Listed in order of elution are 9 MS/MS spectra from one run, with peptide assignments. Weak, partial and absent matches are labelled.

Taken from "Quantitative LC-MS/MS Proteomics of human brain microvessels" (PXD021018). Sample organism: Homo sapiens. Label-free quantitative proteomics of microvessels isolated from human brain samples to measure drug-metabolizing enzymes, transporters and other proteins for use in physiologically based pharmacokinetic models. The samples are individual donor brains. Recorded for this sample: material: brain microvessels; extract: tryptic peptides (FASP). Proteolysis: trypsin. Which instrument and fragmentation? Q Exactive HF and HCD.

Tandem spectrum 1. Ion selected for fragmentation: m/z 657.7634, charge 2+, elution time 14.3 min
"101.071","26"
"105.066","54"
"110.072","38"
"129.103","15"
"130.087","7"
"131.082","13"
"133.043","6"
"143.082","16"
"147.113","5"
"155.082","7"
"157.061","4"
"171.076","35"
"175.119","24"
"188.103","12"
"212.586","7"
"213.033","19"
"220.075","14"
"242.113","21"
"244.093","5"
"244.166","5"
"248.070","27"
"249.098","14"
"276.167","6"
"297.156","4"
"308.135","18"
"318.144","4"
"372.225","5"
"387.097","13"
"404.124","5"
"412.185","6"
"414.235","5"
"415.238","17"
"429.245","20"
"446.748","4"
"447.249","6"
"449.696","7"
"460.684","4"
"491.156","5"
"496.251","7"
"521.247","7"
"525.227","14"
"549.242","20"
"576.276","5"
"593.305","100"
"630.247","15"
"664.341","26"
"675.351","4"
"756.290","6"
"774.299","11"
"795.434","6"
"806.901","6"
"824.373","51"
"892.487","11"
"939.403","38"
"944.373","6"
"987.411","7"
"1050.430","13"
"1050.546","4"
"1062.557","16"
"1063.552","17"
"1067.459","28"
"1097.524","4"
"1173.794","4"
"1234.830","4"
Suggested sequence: SC(+57.02)QDC(+57.02)APGYTR (almost certain)
Intensity explained: 43%
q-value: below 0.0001
Measured neutral mass: 1313.512 Da
Order taken from the database: S1-C2, G8-Y9
Fragment ions: 101.071 imm Q, 133.043 imm C(cam), 175.119 y1+, 220.075 a2+, 248.070 b2+, 276.167 y2+, 297.156 y5++, 318.144 int. PGY, 404.124 int. C(+57.02)QD, 491.156 b4+, 496.251 y4+, 525.227 y9-H2O++, 576.276 y5-NH3+, 593.305 y5+, 664.341 y6+, 824.373 y7+, 939.403 y8+, 1050.430 y9-NH3+, 1067.459 y9+

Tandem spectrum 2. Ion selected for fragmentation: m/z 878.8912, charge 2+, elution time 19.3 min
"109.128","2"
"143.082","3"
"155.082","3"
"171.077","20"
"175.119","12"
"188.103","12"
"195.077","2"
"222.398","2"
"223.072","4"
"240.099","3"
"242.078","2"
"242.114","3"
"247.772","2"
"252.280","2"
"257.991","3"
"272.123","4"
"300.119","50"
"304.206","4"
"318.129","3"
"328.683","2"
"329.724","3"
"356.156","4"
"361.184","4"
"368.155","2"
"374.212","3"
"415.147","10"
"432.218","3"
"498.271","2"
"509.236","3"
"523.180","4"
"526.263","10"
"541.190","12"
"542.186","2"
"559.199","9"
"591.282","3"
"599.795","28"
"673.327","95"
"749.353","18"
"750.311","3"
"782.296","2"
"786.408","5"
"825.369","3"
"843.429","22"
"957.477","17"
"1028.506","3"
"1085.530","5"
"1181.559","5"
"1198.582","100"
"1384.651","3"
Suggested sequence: DGSP(+15.99)GEP(+15.99)GANGLP(+15.99)GAAGER (more likely than not)
Measured neutral mass: 1755.768 Da
Fragment ions: 143.082 int. AA, 171.077 int. P(+15.99)G, 175.119 y1+, 242.078 b3-H2O+, 242.114 int. P(+15.99)GA, 300.119 int. P(+15.99)GE, 356.156 int. P(+15.99)GAN, 361.184 y3+, 432.218 y4+, 526.263 int. P(+15.99)GANGL, 541.190 b6-H2O+, 559.199 b6+, 591.282 y13-NH3++, 599.795 y13++, 673.327 y7+, 749.353 y16++, 782.296 b9-H2O+, 786.408 y8+, 843.429 y9+, 957.477 y10+, 1028.506 y11+, 1085.530 y12+, 1181.559 y13-NH3+, 1198.582 y13+, 1384.651 y15+

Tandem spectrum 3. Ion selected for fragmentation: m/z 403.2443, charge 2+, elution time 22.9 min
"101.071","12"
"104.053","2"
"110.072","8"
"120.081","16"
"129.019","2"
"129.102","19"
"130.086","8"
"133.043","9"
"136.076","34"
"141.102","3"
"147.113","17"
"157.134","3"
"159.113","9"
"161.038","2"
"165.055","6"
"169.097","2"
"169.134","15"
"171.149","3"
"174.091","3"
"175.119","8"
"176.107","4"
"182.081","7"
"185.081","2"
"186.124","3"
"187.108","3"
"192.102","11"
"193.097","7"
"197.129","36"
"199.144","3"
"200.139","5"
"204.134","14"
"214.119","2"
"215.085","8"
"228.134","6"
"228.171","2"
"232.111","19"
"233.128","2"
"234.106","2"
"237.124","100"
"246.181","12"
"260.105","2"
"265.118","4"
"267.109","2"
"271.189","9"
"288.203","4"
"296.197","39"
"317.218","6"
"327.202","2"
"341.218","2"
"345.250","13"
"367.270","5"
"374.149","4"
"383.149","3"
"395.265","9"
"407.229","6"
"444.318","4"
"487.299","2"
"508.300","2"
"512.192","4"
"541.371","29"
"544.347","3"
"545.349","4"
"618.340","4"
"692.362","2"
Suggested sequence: TYPVVVK (almost certain)
Intensity explained: 50%
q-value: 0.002
Measured neutral mass: 804.474 Da
Order taken from the database: T1-Y2
Fragment ions: 129.102 y1-H2O+, 130.086 y1-NH3+, 136.076 imm Y, 147.113 y1+, 228.171 y2-H2O+, 237.124 a2+, 246.181 y2+, 265.118 b2+, 271.189 y5++, 296.197 int. PVV, 345.250 y3+, 395.265 int. PVVV, 444.318 y4+, 541.371 y5+

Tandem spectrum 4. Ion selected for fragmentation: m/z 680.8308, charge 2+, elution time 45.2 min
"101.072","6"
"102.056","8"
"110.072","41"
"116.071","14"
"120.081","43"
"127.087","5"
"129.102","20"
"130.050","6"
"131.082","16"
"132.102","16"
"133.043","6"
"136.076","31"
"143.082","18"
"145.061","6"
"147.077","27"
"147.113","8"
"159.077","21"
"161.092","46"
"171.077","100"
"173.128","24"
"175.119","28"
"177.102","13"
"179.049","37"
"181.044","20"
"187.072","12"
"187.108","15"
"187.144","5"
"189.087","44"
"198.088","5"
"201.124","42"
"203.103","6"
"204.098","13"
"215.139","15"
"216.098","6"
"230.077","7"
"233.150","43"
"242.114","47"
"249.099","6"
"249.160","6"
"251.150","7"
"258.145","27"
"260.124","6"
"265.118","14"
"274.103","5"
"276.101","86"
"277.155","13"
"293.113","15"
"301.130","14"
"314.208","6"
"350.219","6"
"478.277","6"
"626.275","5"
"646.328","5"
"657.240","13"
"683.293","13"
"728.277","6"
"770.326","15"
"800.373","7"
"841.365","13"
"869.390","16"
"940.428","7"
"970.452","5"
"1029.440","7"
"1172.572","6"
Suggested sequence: TSASGSC(+57.02)GAHLVTL (more likely than not)
Measured neutral mass: 1359.647 Da
Fragment ions: 110.072 imm H, 132.102 y1+, 133.043 imm C(cam), 161.092 a2+, 171.077 b2-H2O+, 189.087 b2+, 198.088 int. ASG-H2O, 215.139 y2-H2O+, 216.098 int. ASG, 233.150 y2+, 242.114 b3-H2O+, 260.124 b3+, 314.208 y3-H2O+, 350.219 int. HLV, 1029.440 b11+, 1172.572 y12+

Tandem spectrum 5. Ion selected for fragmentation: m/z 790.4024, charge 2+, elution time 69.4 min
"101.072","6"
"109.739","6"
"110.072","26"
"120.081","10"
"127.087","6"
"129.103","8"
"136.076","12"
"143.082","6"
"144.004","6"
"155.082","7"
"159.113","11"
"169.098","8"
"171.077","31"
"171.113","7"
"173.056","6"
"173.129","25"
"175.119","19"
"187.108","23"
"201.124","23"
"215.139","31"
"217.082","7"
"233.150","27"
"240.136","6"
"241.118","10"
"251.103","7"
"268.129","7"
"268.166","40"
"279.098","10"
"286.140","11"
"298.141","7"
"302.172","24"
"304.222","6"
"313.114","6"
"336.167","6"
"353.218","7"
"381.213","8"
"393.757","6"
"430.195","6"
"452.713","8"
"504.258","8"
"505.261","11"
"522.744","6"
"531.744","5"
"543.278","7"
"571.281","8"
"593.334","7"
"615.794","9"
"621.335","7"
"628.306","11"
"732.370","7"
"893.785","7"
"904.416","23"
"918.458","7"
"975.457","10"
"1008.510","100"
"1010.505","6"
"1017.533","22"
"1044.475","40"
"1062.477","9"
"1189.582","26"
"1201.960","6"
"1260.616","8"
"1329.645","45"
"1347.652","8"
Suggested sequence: VSVPTHPEAVGDASLT (highly likely)
Intensity explained: 37%
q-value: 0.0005
Measured neutral mass: 1578.790 Da
Order taken from the database: V1-S2, V3-H6, P7-A9, G11-D12, L15-T16
Fragment ions: 110.072 imm H, 159.113 a2+, 169.098 b2-H2O+, 187.108 b2+, 215.139 y2-H2O+, 233.150 y2+, 268.166 b3-H2O+, 298.141 int. PEA, 302.172 y3-H2O+, 336.167 int. PTH, 621.335 b6+, 918.458 b9+, 1017.533 b10+, 1189.582 b12+, 1260.616 b13+, 1329.645 b14-H2O+, 1347.652 b14+

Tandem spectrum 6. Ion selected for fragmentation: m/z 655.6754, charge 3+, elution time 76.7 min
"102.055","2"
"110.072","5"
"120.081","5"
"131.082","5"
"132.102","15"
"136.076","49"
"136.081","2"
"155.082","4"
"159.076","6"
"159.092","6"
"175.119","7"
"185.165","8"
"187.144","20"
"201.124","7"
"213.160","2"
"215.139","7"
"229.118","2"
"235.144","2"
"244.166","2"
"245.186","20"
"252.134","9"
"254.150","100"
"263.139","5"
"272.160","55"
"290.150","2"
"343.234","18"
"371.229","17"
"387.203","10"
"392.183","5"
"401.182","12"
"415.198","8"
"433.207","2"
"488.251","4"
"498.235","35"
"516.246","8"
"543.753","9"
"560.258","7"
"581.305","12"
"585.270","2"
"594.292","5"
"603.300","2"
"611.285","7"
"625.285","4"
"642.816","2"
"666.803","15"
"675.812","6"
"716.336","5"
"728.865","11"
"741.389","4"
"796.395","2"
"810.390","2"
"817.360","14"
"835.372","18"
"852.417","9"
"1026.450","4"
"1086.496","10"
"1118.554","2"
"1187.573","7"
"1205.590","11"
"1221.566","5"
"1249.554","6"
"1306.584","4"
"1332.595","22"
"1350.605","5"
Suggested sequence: ASIVPSTHHSTSPPGYTIL (almost certain)
Intensity explained: 61%
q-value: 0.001
Measured neutral mass: 1964.004 Da
Order taken from the database: A1-S2, P5-T11, P13-G15
Fragment ions: 110.072 imm H, 131.082 a2+, 132.102 y1+, 136.076 imm Y, 155.082 int. PG, 159.076 b2+, 185.165 int. IV-CO, 187.144 int. TI-CO, 201.124 int. SI, 213.160 int. IV, 215.139 int. TI, 244.166 a3+, 245.186 y2+, 252.134 int. PPG, 254.150 b3-H2O+, 272.160 b3+, 343.234 a4+, 371.229 b4+, 415.198 int. PPGY, 516.246 int. PPGYT, 560.258 int. PSTHH, 594.292 b12-H2O++, 603.300 b12++, 642.816 b13-H2O++, 728.865 b15++, 810.390 b16++, 1118.554 b11+, 1187.573 b12-H2O+, 1205.590 b12+

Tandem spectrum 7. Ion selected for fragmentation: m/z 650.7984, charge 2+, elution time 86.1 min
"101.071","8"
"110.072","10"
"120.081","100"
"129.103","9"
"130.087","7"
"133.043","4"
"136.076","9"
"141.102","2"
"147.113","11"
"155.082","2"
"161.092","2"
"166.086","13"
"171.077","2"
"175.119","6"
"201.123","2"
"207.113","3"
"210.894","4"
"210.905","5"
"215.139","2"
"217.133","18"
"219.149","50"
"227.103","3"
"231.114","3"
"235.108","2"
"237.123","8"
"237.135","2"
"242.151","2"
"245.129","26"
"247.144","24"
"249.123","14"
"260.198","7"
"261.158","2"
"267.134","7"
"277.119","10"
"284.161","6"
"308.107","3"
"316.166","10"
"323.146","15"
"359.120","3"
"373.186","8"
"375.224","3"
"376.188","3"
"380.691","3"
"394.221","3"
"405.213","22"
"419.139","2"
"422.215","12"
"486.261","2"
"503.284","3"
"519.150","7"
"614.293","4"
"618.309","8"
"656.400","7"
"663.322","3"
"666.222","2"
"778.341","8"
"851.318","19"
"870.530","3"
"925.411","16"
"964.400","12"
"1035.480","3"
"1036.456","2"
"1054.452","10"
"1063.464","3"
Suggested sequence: VFEFC(+57.02)DQDLK (almost certain)
Intensity explained: 53%
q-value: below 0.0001
Measured neutral mass: 1299.582 Da
Order taken from the database: V1-F2
Fragment ions: 101.071 imm Q, 120.081 imm F, 129.103 y1-H2O+, 130.087 y1-NH3+, 133.043 imm C(cam), 147.113 y1+, 219.149 a2+, 247.144 b2+, 249.123 int. FE-CO, 260.198 y2+, 277.119 int. FE, 308.107 int. FC(+57.02), 359.120 int. DQD, 375.224 y3+, 376.188 b3+, 486.261 y4-NH3+, 503.284 y4+, 519.150 int. C(+57.02)DQD, 618.309 y5+, 778.341 y6+, 925.411 y7+, 1054.452 y8+

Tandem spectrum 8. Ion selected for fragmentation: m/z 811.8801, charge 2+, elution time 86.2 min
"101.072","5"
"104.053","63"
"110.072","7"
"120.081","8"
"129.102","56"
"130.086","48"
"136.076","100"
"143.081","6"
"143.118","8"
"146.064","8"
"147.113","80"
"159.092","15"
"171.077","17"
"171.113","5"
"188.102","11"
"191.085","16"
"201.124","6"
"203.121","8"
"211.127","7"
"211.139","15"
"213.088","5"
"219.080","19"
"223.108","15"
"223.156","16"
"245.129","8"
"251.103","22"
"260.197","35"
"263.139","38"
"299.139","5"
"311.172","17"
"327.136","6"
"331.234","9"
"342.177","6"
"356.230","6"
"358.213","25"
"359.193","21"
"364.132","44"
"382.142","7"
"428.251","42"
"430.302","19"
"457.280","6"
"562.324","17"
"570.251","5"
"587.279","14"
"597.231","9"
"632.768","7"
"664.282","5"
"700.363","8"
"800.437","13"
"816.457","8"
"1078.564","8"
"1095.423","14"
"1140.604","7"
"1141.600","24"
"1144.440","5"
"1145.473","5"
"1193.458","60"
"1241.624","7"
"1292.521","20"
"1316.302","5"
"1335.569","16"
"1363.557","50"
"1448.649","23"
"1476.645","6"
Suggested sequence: MSYYFDRDDVALK (almost certain)
Intensity explained: 64%
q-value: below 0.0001
Measured neutral mass: 1621.746 Da
Order taken from the database: M1-S2, Y4-D6, R7-D9
Fragment ions: 104.053 imm M, 120.081 imm F, 129.102 y1-H2O+, 130.086 y1-NH3+, 136.076 imm Y, 143.118 int. VA-CO, 147.113 y1+, 171.113 int. VA, 191.085 a2+, 219.080 b2+, 223.108 int. SY-CO, 251.103 int. SY, 260.197 y2+, 299.139 int. YY-CO, 327.136 int. YY, 331.234 y3+, 364.132 b3-H2O+, 382.142 b3+, 430.302 y4+, 597.231 b9++, 816.457 y7+, 1193.458 b9+, 1241.624 y10+, 1292.521 b10+, 1335.569 a11+, 1363.557 b11+, 1448.649 a12+, 1476.645 b12+

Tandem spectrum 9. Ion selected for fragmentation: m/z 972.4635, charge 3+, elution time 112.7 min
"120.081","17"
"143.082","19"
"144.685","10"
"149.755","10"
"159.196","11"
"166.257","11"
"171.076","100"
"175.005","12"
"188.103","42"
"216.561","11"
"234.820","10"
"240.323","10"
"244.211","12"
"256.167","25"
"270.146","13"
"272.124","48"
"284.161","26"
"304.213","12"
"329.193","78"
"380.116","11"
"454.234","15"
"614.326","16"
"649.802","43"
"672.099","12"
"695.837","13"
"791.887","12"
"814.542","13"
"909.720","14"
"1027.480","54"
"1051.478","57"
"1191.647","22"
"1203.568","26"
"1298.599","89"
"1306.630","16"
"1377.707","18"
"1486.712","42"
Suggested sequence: GNSGEHGEIGLP(+15.99)GLP(+15.99)GLP(+15.99)GTP(+15.99)GNEGLDGPR (less likely)
Measured neutral mass: 2914.369 Da
Fragment ions: 143.082 int. P(+15.99)G-CO, 171.076 int. P(+15.99)G, 272.124 int. P(+15.99)GT, 284.161 int. GLP(+15.99), 329.193 y3+, 614.326 y6+, 649.802 y13++, 1027.480 y10+, 1051.478 b11+, 1298.599 y13+